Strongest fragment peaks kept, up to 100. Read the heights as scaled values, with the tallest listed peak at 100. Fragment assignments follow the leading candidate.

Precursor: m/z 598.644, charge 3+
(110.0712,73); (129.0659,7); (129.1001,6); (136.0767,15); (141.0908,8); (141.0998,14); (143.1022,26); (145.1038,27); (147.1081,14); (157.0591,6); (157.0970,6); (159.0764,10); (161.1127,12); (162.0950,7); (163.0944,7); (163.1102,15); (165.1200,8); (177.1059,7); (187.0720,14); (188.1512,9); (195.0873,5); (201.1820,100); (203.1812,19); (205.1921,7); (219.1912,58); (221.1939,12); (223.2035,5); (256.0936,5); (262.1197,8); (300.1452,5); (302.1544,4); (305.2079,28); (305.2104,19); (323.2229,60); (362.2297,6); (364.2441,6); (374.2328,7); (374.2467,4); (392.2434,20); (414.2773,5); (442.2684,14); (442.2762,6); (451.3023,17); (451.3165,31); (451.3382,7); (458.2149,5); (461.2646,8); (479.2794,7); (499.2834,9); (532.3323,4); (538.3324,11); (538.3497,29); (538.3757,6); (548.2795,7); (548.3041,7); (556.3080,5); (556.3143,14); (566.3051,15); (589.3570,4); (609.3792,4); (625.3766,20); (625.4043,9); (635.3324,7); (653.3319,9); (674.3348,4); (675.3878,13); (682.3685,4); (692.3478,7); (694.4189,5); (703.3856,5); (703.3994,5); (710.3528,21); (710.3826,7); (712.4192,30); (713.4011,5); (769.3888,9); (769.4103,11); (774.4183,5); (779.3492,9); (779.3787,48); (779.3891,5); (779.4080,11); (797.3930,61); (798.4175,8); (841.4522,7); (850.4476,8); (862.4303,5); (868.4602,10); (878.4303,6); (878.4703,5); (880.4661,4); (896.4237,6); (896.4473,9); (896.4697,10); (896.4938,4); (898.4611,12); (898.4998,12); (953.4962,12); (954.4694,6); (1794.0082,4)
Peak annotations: 305.21 is whole tag, 364.24 is a(1), 392.24 is b(1), 451.32 is y(1), 461.26 is b(2)-H2O, 479.28 is b(2), 499.28 is y(7)²⁺, 538.35 is y(2), 548.30 is b(3)-H2O, 566.31 is b(3), 625.38 is y(3), 635.33 is b(4)-H2O, 653.33 is b(4), 682.37 is a(5), 692.35 is b(5)-H2O, 710.35 is b(5), 712.42 is y(4), 779.38 is b(6)-H2O, 797.39 is b(6), 841.45 is y(5), 868.46 is a(7), 880.47 is y(6)-H2O, 896.47 is b(7), 898.46 is y(6), 953.50 is b(8)
Best hit: [iTRAQ8plex]-SSSSGSVGESSSK[iTRAQ8plex] (confidence 0.99)
Modifications: an iTRAQ 8-plex tag on the N-terminus and an iTRAQ 8-plex tag on K13; Explained intensity: 31%; Source protein: Keratin, type I cytoskeletal 10 (KRT10, P13645); Protein's organism: Homo sapiens; Order not fixed by the main ion series: none

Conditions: organism=Arachis hypogaea. Recorded for this sample: run type: fraction series; material: shell; extract: high-pH reversed-phase peptide fraction; itraq channels: mixed treatment conditions. enzyme=trypsin. Analysis was carried out on TripleTOF 5600.